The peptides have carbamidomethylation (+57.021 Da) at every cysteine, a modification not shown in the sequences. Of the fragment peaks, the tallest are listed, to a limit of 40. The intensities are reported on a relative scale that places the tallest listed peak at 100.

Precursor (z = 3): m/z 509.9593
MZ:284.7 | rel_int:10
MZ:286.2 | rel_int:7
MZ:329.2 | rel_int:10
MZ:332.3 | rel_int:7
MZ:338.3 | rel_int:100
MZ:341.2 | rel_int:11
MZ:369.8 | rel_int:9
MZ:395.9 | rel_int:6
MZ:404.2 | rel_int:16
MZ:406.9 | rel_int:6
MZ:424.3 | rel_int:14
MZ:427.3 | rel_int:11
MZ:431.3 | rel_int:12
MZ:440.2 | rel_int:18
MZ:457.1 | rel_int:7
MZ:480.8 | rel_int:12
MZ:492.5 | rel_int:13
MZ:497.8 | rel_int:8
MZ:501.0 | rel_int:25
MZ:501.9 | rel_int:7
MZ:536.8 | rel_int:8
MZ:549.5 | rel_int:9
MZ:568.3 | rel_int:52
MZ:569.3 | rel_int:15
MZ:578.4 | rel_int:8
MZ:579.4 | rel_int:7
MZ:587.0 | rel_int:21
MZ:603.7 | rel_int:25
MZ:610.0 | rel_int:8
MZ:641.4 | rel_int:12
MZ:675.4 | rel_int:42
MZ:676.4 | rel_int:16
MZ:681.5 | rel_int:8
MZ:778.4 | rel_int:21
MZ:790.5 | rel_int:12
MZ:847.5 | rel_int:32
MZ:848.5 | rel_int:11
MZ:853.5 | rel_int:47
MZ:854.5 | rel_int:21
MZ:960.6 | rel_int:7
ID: RPSVQIGDPFVGKK (0.99)
Elemental formula: C69H114N20O19
Precursor mass error: -0.5 ppm
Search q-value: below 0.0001
Protein: Phosphoribosylformylglycinamidine synthase subunit PurL (purL, A6QFS7)
Position in protein: 241-254
Measured neutral mass: 1526.856 Da
Peak annotations:
284.7  b5^2
332.3  y3
338.3  y6^2
341.2  b3
369.8  b7^2
395.9  y7^2
424.3  y8^2
427.3  b8^2
431.3  y4
440.2  b4
480.8  y9^2
549.5  b10^2
568.3  b5
569.3  b5 M+1
578.4  y5
675.4  y6
676.4  y6 M+1
681.5  b6
790.5  y7
847.5  y8
848.5  y8 M+1
853.5  b8
854.5  b8 M+1
960.6  y9

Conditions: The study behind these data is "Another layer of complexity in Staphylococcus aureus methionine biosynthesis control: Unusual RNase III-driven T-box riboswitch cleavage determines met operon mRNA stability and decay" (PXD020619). The biological material was derived from Staphylococcus aureus subsp. aureus str. Newman. Sample conditions: strain: Newman; material: cells; medium: chemically defined medium without methionine; treatment: methionine addition after methionine deprivation; dose: 10 mM methionine; time: 60 min after methionine addition; method: Orbitrap Elite, label-free. The peptides result from digestion with trypsin. The fragmentation method was CID. Fragment tolerance: 0.5 m/z.